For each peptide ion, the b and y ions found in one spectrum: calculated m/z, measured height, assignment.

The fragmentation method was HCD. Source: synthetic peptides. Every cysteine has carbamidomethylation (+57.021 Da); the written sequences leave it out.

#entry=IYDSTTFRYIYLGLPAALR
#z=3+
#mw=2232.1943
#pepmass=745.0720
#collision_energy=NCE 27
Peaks
{1706.879, 3%} b(14)
{1593.795, 8%} b(13)
{1536.773, 2%} b(12)
{1423.689, 13%} b(11)
{1260.626, 16%} b(10)
{1147.542, 17%} b(9)
{1060.562, 35%} y(18)++
{984.479, 7%} b(8)
{979.031, 100%} y(17)++
{973.583, 25%} y(9)
{921.517, 29%} y(16)++
{878.001, 12%} y(15)++
{827.477, 12%} y(14)++
{810.520, 21%} y(8)
{797.401, 3%} b(13)++
{776.954, 7%} y(13)++
{712.348, 6%} b(11)++
{703.419, 2%} y(12)++
{697.436, 69%} y(7)
{640.414, 7%} y(6)
{630.817, 5%} b(10)++
{574.275, 12%} b(9)++
{527.330, 77%} y(5)
{492.743, 4%} b(8)++
{430.277, 4%} y(4)
{392.182, 5%} b(3)
{359.240, 2%} y(3)
{277.155, 22%} b(2)
{264.169, 21%} y(5)++
{175.119, 5%} y(1)

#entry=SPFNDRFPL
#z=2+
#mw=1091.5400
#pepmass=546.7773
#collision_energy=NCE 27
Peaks
{1005.515, 4%} y(8)
{908.462, 84%} y(7)
{864.400, 37%} b(7)
{761.394, 76%} y(6)
{717.331, 10%} b(6)
{647.351, 24%} y(5)
{561.230, 3%} b(5)
{532.324, 9%} y(4)
{503.261, 100%} y(8)++
{481.230, 8%} b(8)++
{454.735, 11%} y(7)++
{446.203, 5%} b(4)
{432.704, 10%} b(7)++
{376.223, 4%} y(3)
{359.169, 4%} b(6)++
{332.160, 11%} b(3)
{229.155, 53%} y(2)
{185.092, 30%} b(2)

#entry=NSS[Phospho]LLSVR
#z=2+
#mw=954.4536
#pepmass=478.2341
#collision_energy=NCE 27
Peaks
{841.418, 4%} y(7)
{754.386, 33%} y(6)
{587.388, 67%} y(5)
{474.303, 100%} y(4)
{369.081, 9%} b(3)
{361.219, 84%} y(3)
{274.187, 12%} y(2)
{202.082, 26%} b(2)
{175.119, 20%} y(1)